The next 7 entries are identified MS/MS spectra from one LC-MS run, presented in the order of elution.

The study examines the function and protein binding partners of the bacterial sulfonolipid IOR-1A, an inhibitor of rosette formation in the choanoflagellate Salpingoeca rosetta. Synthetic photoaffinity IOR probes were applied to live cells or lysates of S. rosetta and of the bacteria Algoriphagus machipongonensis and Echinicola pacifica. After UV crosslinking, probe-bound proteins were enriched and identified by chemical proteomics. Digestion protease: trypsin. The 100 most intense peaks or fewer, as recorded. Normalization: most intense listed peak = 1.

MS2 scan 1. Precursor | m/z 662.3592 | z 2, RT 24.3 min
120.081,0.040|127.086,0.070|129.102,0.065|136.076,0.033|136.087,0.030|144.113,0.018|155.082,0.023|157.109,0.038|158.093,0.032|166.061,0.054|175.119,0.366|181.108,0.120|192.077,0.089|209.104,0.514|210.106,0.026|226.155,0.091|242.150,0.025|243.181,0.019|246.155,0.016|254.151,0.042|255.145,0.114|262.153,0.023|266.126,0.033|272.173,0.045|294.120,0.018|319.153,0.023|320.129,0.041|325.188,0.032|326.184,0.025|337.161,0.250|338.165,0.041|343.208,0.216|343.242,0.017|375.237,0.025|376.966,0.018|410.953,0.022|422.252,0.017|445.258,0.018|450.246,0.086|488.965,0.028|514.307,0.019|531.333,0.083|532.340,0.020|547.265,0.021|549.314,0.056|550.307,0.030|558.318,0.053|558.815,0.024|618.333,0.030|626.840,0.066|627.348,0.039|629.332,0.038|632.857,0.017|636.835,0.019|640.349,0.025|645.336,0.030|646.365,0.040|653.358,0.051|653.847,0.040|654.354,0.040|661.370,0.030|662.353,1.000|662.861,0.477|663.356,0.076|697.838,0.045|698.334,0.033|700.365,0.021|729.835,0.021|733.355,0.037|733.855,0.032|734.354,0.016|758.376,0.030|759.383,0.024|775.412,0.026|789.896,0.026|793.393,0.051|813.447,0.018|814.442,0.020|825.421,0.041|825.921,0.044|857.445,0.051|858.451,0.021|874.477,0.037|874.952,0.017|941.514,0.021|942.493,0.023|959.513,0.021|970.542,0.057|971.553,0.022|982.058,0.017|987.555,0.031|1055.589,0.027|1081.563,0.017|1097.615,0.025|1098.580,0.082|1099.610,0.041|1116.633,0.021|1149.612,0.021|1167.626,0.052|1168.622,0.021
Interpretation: AHQLVEDVTRR, 0.99
PTMs: none; Calculated mass: 1322.7055 Da; Error: -1.2 ppm; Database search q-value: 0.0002
Fragment annotation: y1 +R at 175.119; y4 +VTR at 531.333; y5 +D at 646.365; y6 +E at 775.412; y7 +V at 874.477; y8 +L at 987.555; y9(2+) +Q at 558.318; y10(2+) +H at 626.840; b2 +AH at 209.104; b3 +Q at 337.161; b4 +L at 450.246; b5 +V at 549.314; b7 +ED at 793.393; b10 +VTR at 1149.612; y1-H2O at 157.109; y1-NH3 at 158.093; y4-NH3 at 514.307; y5-NH3 at 629.332; y6-NH3 at 758.376; y7-NH3 at 857.445; y8-NH3 at 970.542; y9-H2O at 1097.615; y9-NH3 at 1098.580; y10-NH3(2+) at 618.333; b3-H2O at 319.153; a2 at 181.108; a4 at 422.252; parent-H2O(2+) at 653.358; parent-NH3(2+) at 653.847; internal QL at 242.150; internal HQ at 266.126; b2 13C at 210.106; b3 13C at 338.165; y4 13C at 532.340; y9(2+) 13C at 558.815; parent-NH3(2+) 13C at 654.354; y6-NH3 13C at 759.383; y7-NH3 13C at 858.451; y8-NH3 13C at 971.553

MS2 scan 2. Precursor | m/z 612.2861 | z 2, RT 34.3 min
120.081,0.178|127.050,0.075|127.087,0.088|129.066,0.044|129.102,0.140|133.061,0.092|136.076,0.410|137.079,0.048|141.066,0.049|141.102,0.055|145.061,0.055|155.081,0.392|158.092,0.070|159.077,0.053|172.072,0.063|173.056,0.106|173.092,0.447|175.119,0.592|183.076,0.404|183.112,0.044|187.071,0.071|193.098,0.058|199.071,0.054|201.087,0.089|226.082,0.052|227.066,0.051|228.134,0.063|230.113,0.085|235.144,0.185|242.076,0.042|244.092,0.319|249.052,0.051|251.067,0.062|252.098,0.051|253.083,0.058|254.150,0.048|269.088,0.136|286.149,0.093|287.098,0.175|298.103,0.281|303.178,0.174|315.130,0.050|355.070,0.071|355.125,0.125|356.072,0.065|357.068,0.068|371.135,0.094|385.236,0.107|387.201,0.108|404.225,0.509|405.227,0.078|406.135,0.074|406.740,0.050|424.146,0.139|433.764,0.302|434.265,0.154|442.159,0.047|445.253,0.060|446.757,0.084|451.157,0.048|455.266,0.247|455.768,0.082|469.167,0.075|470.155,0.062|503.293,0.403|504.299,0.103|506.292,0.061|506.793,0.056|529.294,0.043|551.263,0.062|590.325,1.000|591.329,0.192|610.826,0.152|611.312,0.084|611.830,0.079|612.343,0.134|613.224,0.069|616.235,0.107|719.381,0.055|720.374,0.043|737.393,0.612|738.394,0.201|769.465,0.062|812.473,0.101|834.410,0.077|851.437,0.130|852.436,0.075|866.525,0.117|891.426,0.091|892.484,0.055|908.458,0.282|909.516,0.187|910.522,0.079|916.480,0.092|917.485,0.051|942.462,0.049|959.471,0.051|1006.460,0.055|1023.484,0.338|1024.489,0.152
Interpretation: EADGNFSVTQR, 0.99
PTMs: none; Calculated mass: 1222.5578 Da; Error: -0.1 ppm; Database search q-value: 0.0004
Fragment annotation: y1 +R at 175.119; y2 +Q at 303.178; y3 +T at 404.225; y4 +V at 503.293; y5 +S at 590.325; y6 +F at 737.393; y7 +N at 851.437; y8 +G at 908.458; y9 +D at 1023.484; b2 +EA at 201.087; y1-NH3 at 158.092; y2-NH3 at 286.149; y3-NH3 at 387.201; y6-H2O at 719.381; y6-NH3 at 720.374; y7-NH3 at 834.410; y8-NH3 at 891.426; y9-NH3 at 1006.460; b2-H2O at 183.076; b3-H2O at 298.103; b4-H2O at 355.125; b5-H2O at 469.167; b5-NH3 at 470.155; b6-H2O at 616.235; a2 at 173.092; internal DG-CO at 145.061; internal AD-CO at 159.077; internal GN at 172.072; internal DG at 173.056; internal AD at 187.071; internal TQ at 230.113; internal ADG at 244.092; internal DGN at 287.098; imm(F) at 120.081; y3 13C at 405.227; y4 13C at 504.299; y5 13C at 591.329; y6 13C at 738.394; y7 13C at 852.436; y9 13C at 1024.489

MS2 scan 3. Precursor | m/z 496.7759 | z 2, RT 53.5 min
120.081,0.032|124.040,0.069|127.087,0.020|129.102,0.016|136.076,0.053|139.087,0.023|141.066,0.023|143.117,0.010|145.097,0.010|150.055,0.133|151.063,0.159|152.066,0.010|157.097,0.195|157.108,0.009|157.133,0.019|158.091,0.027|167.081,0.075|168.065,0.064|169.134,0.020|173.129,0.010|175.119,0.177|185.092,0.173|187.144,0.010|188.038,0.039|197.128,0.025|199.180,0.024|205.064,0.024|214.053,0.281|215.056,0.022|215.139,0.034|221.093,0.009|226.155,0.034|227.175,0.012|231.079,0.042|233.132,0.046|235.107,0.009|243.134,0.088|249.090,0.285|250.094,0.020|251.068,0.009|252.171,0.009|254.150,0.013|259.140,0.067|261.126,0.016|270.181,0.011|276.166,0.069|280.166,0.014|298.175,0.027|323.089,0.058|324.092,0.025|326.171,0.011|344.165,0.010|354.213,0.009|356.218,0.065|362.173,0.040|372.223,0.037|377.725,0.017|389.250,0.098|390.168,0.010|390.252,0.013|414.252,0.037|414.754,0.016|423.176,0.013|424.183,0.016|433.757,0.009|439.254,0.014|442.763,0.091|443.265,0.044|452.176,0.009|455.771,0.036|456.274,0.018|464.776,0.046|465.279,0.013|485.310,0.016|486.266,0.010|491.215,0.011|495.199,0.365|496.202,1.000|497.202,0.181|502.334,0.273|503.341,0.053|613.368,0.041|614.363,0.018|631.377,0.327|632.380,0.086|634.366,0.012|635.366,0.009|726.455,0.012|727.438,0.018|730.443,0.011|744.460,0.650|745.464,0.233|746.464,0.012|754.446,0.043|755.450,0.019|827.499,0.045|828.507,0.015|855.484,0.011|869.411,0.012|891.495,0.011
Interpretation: TM(ox)LELLTR, 0.99
PTMs: oxidation on M2; Calculated mass: 991.5372 Da; Error: +0.0 ppm; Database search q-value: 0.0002
Fragment annotation: y1 +R at 175.119; y2 +T at 276.166; y3 +L at 389.250; y4 +L at 502.334; y5 +E at 631.377; y6 +L at 744.460; y7 +M(ox) at 891.495; b2 +TM(ox) at 249.090; b3 +L at 362.173; b4 +E at 491.215; y1-H2O at 157.108; y1-NH3 at 158.091; y2-NH3 at 259.140; y3-NH3 at 372.223; y4-NH3 at 485.310; y5-H2O at 613.368; y6-H2O at 726.455; y6-NH3 at 727.438; y7-CH4SO at 827.499; b2-CH4SO at 185.092; b2-H2O at 231.079; b3-CH4SO at 298.175; b3-H2O at 344.165; a2 at 221.093; parent-CH4SO(2+) at 464.776; internal LT-CO at 187.144; internal LT-H2O at 197.128; internal LL-CO at 199.180; internal LT at 215.139; internal LL at 227.175; internal M(ox)L-CO at 233.132; internal LE at 243.134; internal M(ox)L at 261.126; internal LEL at 356.218; internal M(ox)LE at 390.168; b2 13C at 250.094; y3 13C at 390.252; parent-CH4SO(2+) 13C at 465.279; y4 13C at 503.341; y5 13C at 632.380; y6 13C at 745.464; y6 13C2 at 746.464; y7-CH4SO 13C at 828.507

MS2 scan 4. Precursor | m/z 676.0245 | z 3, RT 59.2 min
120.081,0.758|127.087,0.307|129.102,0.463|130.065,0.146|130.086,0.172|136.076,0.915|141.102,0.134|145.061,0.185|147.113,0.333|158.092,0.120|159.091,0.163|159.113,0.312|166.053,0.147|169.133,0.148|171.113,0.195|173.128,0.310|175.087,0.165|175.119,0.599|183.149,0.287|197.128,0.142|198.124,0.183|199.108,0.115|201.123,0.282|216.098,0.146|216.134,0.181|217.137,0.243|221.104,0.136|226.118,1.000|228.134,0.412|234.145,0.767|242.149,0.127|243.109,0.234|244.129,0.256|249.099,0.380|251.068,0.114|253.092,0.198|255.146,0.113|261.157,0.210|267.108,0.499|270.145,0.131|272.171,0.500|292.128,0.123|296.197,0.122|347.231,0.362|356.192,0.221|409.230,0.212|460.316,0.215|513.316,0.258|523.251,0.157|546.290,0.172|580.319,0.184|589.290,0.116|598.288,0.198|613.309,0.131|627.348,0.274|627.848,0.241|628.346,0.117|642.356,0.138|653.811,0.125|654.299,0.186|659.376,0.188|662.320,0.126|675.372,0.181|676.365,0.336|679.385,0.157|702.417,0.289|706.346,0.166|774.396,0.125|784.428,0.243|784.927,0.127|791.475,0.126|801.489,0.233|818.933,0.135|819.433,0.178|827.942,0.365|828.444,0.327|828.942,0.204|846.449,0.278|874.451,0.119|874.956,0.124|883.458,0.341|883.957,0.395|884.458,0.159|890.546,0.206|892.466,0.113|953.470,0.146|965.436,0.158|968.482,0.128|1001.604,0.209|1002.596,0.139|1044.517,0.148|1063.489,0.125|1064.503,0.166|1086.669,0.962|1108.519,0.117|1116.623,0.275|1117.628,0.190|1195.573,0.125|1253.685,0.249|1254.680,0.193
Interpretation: GSVQSGTGVHDSIVNQLLSK, 0.99
PTMs: none; Calculated mass: 2025.0491 Da; Error: +1.3 ppm; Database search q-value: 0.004
Fragment annotation: y1 +K at 147.113; y2 +S at 234.145; y3 +L at 347.231; y4 +L at 460.316; y6 +NQ at 702.417; y7 +V at 801.489; y9 +SI at 1001.604; y10 +D at 1116.623; y11 +H at 1253.685; y11(2+) at 627.348; y15(2+) at 784.428; y16(2+) +S at 827.942; b2 +GS at 145.061; b3 +V at 244.129; y1-H2O at 129.102; y1-NH3 at 130.086; y16-H2O(2+) at 818.933; y16-NH3(2+) at 819.433; y17-NH3(2+) at 883.458; b3-H2O at 226.118; a3 at 216.134; internal GTG at 216.098; internal NQL at 356.192; y11(2+) 13C at 627.848; y11(2+) 13C2 at 628.346; y15(2+) 13C at 784.927; y16(2+) 13C at 828.444; y16(2+) 13C2 at 828.942; y17-NH3(2+) 13C at 883.957; y17-NH3(2+) 13C2 at 884.458; y10 13C at 1117.628; y11 13C at 1254.680

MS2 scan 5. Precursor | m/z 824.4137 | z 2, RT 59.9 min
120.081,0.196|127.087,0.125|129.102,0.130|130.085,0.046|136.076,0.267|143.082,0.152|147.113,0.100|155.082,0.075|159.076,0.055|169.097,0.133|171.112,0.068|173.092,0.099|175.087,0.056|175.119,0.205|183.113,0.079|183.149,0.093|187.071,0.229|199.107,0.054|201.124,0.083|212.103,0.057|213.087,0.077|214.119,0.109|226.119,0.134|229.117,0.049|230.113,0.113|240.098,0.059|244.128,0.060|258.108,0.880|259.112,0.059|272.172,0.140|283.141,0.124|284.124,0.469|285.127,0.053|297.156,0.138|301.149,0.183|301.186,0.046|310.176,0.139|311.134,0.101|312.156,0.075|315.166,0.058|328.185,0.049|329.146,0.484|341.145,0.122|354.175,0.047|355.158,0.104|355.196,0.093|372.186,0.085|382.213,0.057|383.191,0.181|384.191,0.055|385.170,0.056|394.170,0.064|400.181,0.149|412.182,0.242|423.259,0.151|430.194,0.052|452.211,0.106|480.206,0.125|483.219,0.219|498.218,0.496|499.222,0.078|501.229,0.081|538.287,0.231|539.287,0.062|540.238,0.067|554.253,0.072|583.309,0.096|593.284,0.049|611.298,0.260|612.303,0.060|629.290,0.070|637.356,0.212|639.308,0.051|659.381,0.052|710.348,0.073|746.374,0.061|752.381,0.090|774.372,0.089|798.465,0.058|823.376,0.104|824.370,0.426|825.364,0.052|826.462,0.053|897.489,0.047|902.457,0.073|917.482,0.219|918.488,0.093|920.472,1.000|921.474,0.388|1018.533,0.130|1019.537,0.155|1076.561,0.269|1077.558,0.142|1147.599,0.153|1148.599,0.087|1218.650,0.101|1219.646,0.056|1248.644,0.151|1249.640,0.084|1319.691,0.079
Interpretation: ADAAATAGVPADVDLYK, 0.99
PTMs: none; Calculated mass: 1646.8152 Da; Error: -1.4 ppm; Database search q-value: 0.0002
Fragment annotation: y1 +K at 147.113; y2 +Y at 310.176; y3 +L at 423.259; y4 +D at 538.287; y5 +V at 637.356; y6 +D at 752.381; y8 +PA at 920.472; y9 +V at 1019.537; y10 +G at 1076.561; y11 +A at 1147.599; y12 +T at 1248.644; y13 +A at 1319.691; b2 +AD at 187.071; b3 +A at 258.108; b4 +A at 329.146; b5 +A at 400.181; b6 +T at 501.229; b8 +AG at 629.290; y1-H2O at 129.102; y1-NH3 at 130.085; y8-H2O at 902.457; b3-H2O at 240.098; b4-H2O at 311.134; b6-H2O at 483.219; b7-H2O at 554.253; b9-H2O at 710.348; a2 at 159.076; a3 at 230.113; a4 at 301.149; a5 at 372.186; internal AA at 143.082; internal AT-H2O at 155.082; internal PA at 169.097; internal AT at 173.092; internal DL-CO at 201.124; internal AAA at 214.119; internal AAT-H2O at 226.119; internal DL at 229.117; internal AAT at 244.128; internal PAD at 284.124; internal AAAT at 315.166; internal VDL at 328.185; internal VPAD at 383.191; internal PADVD at 498.218; imm(Y) at 136.076; b3 13C at 259.112; internal PAD 13C at 285.127; internal VPAD 13C at 384.191; internal PADVD 13C at 499.222; y4 13C at 539.287; y8 13C at 921.474; y10 13C at 1077.558; y11 13C at 1148.599; y12 13C at 1249.640

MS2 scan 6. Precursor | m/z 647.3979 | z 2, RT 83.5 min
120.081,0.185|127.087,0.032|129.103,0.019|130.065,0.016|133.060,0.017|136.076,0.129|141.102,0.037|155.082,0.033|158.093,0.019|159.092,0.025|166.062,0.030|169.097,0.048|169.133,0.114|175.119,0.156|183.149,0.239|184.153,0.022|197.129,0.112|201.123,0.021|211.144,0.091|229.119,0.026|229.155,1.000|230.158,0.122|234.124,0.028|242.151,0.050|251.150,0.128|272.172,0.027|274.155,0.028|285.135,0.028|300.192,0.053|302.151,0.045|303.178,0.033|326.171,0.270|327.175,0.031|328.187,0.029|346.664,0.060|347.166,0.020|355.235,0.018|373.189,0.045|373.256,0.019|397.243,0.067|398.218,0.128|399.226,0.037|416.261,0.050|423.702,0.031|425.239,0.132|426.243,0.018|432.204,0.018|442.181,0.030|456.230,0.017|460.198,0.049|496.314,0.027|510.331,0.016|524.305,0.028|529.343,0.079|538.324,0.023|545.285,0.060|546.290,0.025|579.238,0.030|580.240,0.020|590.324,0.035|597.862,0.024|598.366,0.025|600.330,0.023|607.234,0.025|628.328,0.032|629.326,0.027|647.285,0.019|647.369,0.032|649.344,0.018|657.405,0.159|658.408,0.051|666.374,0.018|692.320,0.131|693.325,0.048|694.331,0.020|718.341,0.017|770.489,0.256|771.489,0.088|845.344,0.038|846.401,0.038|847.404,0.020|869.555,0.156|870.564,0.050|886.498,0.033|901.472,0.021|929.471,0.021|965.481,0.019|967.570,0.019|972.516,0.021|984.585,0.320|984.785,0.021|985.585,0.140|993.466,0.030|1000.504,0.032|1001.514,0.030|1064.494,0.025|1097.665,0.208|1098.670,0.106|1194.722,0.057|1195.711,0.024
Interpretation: VPLDVLQILQR, 0.99
PTMs: none; Calculated mass: 1292.7816 Da; Error: -0.3 ppm; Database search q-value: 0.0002
Fragment annotation: y1 +R at 175.119; y2 +Q at 303.178; y3 +L at 416.261; y4 +I at 529.343; y5 +Q at 657.405; y6 +L at 770.489; y7 +V at 869.555; y8 +D at 984.585; y9 +L at 1097.665; y10 +P at 1194.722; y10(2+) at 597.862; b2 +VP at 197.129; b4 +LD at 425.239; b5 +V at 524.305; y1-NH3 at 158.093; a2 at 169.133; a4 at 397.243; a5 at 496.314; internal PLD at 326.171; internal LDV at 328.187; internal LQI at 355.235; internal PLDVL at 538.324; internal PLD 13C at 327.175; b4 13C at 426.243; y10(2+) 13C at 598.366; y5 13C at 658.408; y6 13C at 771.489; y7 13C at 870.564; y8 13C at 985.585; y9 13C at 1098.670

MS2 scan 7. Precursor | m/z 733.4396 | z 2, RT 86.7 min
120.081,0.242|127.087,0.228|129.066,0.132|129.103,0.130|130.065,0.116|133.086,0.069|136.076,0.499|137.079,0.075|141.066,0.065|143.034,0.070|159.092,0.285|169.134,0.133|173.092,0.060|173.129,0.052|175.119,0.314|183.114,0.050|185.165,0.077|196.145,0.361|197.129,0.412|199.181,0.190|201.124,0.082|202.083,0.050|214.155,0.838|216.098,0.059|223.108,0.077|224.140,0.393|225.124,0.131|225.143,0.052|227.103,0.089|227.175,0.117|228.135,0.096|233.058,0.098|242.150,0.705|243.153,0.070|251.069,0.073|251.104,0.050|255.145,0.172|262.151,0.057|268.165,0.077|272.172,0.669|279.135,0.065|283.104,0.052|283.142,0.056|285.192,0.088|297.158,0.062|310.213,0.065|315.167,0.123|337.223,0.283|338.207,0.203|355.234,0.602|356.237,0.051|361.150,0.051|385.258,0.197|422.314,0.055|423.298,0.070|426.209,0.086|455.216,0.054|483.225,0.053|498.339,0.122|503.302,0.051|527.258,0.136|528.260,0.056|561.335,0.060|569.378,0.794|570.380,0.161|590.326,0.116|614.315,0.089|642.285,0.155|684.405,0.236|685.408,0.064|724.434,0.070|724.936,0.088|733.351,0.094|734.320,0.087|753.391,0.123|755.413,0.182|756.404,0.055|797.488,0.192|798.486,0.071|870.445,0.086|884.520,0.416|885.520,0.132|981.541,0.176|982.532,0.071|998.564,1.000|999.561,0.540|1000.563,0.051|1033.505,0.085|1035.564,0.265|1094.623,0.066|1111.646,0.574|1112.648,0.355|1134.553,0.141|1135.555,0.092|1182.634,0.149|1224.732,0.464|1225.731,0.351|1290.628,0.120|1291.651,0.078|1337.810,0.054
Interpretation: QLLINSLDALIPR, 0.99
PTMs: none; Calculated mass: 1464.8664 Da; Error: -1.2 ppm; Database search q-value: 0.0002
Fragment annotation: y1 +R at 175.119; y2 +P at 272.172; y3 +I at 385.258; y4 +L at 498.339; y5 +A at 569.378; y6 +D at 684.405; y7 +L at 797.488; y8 +S at 884.520; y9 +N at 998.564; y10 +I at 1111.646; y11 +L at 1224.732; y12 +L at 1337.810; b2 +QL at 242.150; b3 +L at 355.234; y2-NH3 at 255.145; y9-NH3 at 981.541; y10-NH3 at 1094.623; b2-H2O at 224.140; b2-NH3 at 225.124; b3-H2O at 337.223; b3-NH3 at 338.207; a2 at 214.155; parent-H2O(2+) at 724.434; internal SL-CO at 173.129; internal SL-H2O at 183.114; internal LL-CO at 199.181; internal SL at 201.124; internal NS at 202.083; internal LL at 227.175; internal IN at 228.135; internal INS-H2O at 297.158; internal INS at 315.167; b2-H2O 13C at 225.143; b2 13C at 243.153; b3 13C at 356.237; y5 13C at 570.380; y6 13C at 685.408; parent-H2O(2+) 13C at 724.936; y7 13C at 798.486; y8 13C at 885.520; y9 13C at 999.561; y9 13C2 at 1000.563; y10 13C at 1112.648; y11 13C at 1225.731